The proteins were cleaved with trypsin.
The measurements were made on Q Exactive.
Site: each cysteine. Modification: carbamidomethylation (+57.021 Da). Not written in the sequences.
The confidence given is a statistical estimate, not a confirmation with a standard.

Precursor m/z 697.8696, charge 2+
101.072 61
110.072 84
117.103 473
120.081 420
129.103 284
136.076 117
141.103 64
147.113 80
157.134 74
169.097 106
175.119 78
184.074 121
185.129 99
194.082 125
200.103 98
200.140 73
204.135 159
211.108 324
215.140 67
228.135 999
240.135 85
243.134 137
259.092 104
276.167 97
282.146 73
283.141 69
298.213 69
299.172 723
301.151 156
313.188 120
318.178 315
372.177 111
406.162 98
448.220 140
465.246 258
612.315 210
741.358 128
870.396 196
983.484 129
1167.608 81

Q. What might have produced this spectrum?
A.
* VQALIEEFFNGK [firm]

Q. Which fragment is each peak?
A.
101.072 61 Q immonium
110.072 84 ?
117.103 473 ?
120.081 420 F immonium
129.103 284 y1-H2O
136.076 117 ?
141.103 64 ?
147.113 80 y1
157.134 74 AL-CO internal
169.097 106 ?
175.119 78 ?
184.074 121 ?
185.129 99 AL internal
194.082 125 ?
200.103 98 QA internal
200.140 73 a2
204.135 159 y2
211.108 324 b2-NH3
215.140 67 IE-CO internal
228.135 999 b2
240.135 85 ?
243.134 137 IE internal
259.092 104 EE internal
276.167 97 ?
282.146 73 b3-NH3
283.141 69 ?
298.213 69 ALI internal
299.172 723 b3
301.151 156 y3-NH3
313.188 120 QAL internal
318.178 315 y3
372.177 111 IEE internal
406.162 98 EEF internal
448.220 140 y4-NH3
465.246 258 y4
612.315 210 y5
741.358 128 y6
870.396 196 y7
983.484 129 y8
1167.608 81 y10

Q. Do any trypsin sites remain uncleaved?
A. Missed cleavages: none.

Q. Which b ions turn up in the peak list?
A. b2 and b3.